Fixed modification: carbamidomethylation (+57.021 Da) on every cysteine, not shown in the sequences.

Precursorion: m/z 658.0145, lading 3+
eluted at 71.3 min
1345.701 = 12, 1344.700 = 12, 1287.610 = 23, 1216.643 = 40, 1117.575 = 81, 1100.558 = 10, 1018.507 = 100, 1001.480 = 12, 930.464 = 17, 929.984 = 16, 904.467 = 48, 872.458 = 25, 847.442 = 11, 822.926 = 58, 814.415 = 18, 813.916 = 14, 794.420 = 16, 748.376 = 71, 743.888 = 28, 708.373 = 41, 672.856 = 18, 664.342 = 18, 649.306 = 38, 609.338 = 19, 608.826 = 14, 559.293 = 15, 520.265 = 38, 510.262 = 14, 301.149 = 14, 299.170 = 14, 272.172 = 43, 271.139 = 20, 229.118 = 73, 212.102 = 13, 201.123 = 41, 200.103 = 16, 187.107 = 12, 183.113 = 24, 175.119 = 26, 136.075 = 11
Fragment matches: 175.12 -> y(1) +R, 520.27 -> y(4) +GCK, 649.31 -> y(5) +E, 748.38 -> y(6) +V, 847.44 -> y(7) +V, 904.47 -> y(8) +G, 1018.51 -> y(9) +N, 1117.58 -> y(10) +V, 559.29 -> y(10) 2+, 1216.64 -> y(11) +V, 608.83 -> y(11) 2+, 1344.70 -> y(12) +Q, 672.86 -> y(12) 2+, 708.37 -> y(13) 2+ +A, 743.89 -> y(14) 2+ +A, 794.42 -> y(15) 2+ +T, 822.93 -> y(16) 2+ +G, 872.46 -> y(17) 2+ +V, 229.12 -> b(2) +LD, 1001.48 -> y(9)-NH3, 1100.56 -> y(10)-NH3, 664.34 -> y(12)-NH3 2+, 813.92 -> y(16)-H2O 2+, 814.42 -> y(16)-NH3 2+, 201.12 -> a(2), 200.10 -> AQ internal, 271.14 -> AAQ internal, 299.17 -> AQV internal, 301.15 -> GTAA internal, 1345.70 -> y(12) M+1
Shortlist:
1. LDVGTAAQVVNGVVEGCKR (99%)
Elemental formula: C82H142N26O28S; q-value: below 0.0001; Protein: Trifunctional purine biosynthetic protein adenosine-3 (A0A7M7G3M4); Neutral mass: 1971.022 Da; Order taken from the database: L1-D2, G16-K18

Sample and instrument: The biological material was derived from Nasonia vitripennis. Peptides were generated by digestion with trypsin. The spectra were recorded on Q Exactive HF.